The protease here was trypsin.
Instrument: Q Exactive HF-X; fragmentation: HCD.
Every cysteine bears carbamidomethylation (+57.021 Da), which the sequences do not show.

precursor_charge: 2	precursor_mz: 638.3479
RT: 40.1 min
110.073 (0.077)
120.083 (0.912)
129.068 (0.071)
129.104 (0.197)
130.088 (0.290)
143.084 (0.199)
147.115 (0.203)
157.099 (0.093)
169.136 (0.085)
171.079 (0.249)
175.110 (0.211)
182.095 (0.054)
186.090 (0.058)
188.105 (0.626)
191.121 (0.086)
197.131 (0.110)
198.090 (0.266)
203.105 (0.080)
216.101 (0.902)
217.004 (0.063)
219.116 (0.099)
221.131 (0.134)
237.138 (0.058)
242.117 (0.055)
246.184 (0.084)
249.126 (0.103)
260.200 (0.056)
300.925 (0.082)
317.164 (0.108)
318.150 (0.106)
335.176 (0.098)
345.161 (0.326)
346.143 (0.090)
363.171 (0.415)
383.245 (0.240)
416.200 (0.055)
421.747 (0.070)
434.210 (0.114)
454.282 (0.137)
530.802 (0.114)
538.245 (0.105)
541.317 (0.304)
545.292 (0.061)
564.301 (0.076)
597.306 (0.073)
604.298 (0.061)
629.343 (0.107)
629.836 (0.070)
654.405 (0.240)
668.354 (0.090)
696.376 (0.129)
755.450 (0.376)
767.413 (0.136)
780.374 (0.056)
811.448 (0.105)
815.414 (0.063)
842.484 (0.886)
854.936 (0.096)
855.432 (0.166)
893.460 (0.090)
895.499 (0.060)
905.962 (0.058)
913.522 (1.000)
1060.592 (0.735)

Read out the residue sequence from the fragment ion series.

At charge 2+, a precursor m/z of 638.3479 gives a neutral mass of 1274.681 Da.

y ions: C-terminus first, starting mass water plus a proton (19.018):
y1 147.115: +128.097 = K
y2 246.184: +99.069 = V
y3 383.245: +137.061 = H
y4 454.282: +71.037 = A
y5 541.317: +87.035 = S
y6 654.405: +113.088 = L/I
y7 755.450: +101.045 = T
y8 842.484: +87.034 = S
y9 913.522: +71.038 = A
y10 1060.592: +147.070 = F
Whole peptide (MH+) minus the last y ion: 215.10 = possibly N + T, or Q + S

b series from the N-terminal end, starting value H+ (1.007):
b2 216.101: +215.094 = possibly N + T, or Q + S
b3 363.171: +147.070 = F
b4 434.210: +71.039 = A

What the steps support is {215.094}FASTLSAHVK; they leave the rest open. L is written for L/I.

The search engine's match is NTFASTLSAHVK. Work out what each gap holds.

NT accounts for the 215.094 gap (calc. 215.091).
Peptide mass: 1274.662 Da (calculated).

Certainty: 0.99
Assigned peaks:
imm. H	110.073
imm. F	120.083
y(1)-H2O	129.104
y(1)-NH3	130.088
y(1)	147.115
a(2)	188.105
internal-FA-CO	191.121
b(2)-H2O	198.090
b(2)	216.101
internal-FA	219.116
internal-TF-CO	221.131
internal-HV	237.138
y(2)	246.184
internal-TF	249.126
a(3)	335.176
b(3)-H2O	345.161
b(3)-NH3	346.143
b(3)	363.171
y(3)	383.245
b(4)-H2O	416.200
y(8)^2	421.747
b(4)	434.210
y(4)	454.282
y(10)^2	530.802
y(5)	541.317
prec-H2O^2	629.343
prec-NH3^2	629.836
y(6)	654.405
y(7)	755.450
y(8)	842.484
y(9)	913.522
y(10)	1060.592